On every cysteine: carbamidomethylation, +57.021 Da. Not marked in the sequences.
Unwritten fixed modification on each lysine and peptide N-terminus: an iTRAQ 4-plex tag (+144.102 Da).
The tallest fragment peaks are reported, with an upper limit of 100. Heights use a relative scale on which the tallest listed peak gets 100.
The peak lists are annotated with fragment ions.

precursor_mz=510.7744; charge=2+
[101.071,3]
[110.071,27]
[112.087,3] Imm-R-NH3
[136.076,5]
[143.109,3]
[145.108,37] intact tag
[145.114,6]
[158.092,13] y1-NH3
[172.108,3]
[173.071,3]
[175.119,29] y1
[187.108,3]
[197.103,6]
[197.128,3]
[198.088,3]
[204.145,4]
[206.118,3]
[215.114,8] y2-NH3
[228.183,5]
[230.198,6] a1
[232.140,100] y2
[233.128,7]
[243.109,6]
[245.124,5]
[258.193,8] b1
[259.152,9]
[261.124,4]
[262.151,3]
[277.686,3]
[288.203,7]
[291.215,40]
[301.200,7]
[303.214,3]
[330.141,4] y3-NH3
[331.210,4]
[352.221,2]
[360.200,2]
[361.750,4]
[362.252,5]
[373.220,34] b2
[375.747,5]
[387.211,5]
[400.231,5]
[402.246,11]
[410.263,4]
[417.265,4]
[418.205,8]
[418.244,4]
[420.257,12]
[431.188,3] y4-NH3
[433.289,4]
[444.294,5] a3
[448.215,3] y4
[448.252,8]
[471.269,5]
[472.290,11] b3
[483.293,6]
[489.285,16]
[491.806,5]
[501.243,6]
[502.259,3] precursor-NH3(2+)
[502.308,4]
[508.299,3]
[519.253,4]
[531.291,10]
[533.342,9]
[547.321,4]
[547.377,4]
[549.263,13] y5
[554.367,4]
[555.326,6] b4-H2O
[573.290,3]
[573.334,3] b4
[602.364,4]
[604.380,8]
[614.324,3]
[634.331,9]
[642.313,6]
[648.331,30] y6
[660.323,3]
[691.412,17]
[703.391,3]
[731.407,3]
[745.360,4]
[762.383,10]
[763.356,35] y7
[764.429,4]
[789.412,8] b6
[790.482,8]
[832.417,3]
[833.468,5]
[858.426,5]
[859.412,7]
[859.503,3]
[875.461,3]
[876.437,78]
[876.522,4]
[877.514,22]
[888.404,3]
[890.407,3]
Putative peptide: IDVTTDGR
Est. probability: 0.99
PTMs: only the fixed ones
Formula: C39[13C]3H73N12[15N]O16
Explained intensity: 40%
Bond coverage: 6 of 7
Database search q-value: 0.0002
Source protein: CCA tRNA nucleotidyltransferase 1, mitochondrial (Trnt1, Q8K1J6)
Position in protein: 127-134

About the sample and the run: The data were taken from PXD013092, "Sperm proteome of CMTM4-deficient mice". Sampled organism(s): Mus musculus. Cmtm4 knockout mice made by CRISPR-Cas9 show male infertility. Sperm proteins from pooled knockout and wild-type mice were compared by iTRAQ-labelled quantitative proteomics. Experimental condition: material: sperm; itraq mix: Cmtm4 knockout and wild type. The sample was digested using trypsin. Instrument for these spectra: Q Exactive.